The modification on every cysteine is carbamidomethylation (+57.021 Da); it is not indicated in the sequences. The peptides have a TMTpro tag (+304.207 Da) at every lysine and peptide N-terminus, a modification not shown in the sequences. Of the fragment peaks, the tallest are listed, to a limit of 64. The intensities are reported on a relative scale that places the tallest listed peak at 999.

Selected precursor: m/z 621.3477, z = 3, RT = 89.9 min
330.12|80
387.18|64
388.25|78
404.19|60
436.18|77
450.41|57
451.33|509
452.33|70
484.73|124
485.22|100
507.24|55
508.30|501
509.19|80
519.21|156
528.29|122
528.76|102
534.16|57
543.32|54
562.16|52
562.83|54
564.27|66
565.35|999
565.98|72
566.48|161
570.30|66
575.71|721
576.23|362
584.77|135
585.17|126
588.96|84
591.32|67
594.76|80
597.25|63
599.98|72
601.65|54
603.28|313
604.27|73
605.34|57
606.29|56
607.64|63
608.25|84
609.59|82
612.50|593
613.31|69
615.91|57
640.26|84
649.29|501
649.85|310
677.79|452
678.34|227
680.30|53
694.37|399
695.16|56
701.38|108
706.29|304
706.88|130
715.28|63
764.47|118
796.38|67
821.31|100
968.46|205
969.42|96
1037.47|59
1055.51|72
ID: MSAGLGFSLEGGK (prob. 0.99)
Elemental formula: C70[13C]14H138N16[15N]4O24S; Monoisotopic mass: 1861.0265 Da; Precursor error: -2.8 ppm; Cleavages seen: 9 of 12; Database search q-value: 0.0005; Protein: Pro-interleukin-16 (IL16, Q14005); Position in protein: 1240-1252; Precursor neutral mass: 1861.021 Da; Order not shown by the fragments: S2-L5
Fragment assignments: y1 +K at 451.33, y2 +G at 508.30, y3 +G at 565.35, y4 +E at 694.37, y5(2+) +L at 404.19, b1 +M at 436.18, b5 at 764.47, b6 +G at 821.31, b7 +F at 968.46, b7(2+) at 484.73, b8 +S at 1055.51, b8(2+) at 528.29, b9(2+) +L at 584.77, b10(2+) +E at 649.29, b11(2+) +G at 677.79, b12(2+) +G at 706.29, b8-H2O at 1037.47, b8-H2O(2+) at 519.21, b9-H2O(2+) at 575.71, b10-H2O(2+) at 640.26, y1+i at 452.33, y2+i at 509.19, b7+i at 969.42

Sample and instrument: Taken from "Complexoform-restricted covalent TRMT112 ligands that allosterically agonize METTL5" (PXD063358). Organism: Homo sapiens. Conditions of this sample: strain: Ramos; material: cells; extract: streptavidin enrichment of probe-labelled proteins (protein-directed ABPP); method: TMT multiplex, MS3, Orbitrap; multiplexed conditions: DMSO or competitors FWG-1A, FWG-1B, FWG-2A, FWG-2B (50 µM, 3 h) followed by alkyne probes FWG-3A, FWG-3B, FWG-4A, FWG-4B (10 µM, 1 h); fraction: 09. Digestion: trypsin. Which fragmentation method? CID. Fragment m/z values are accurate only to about 0.5.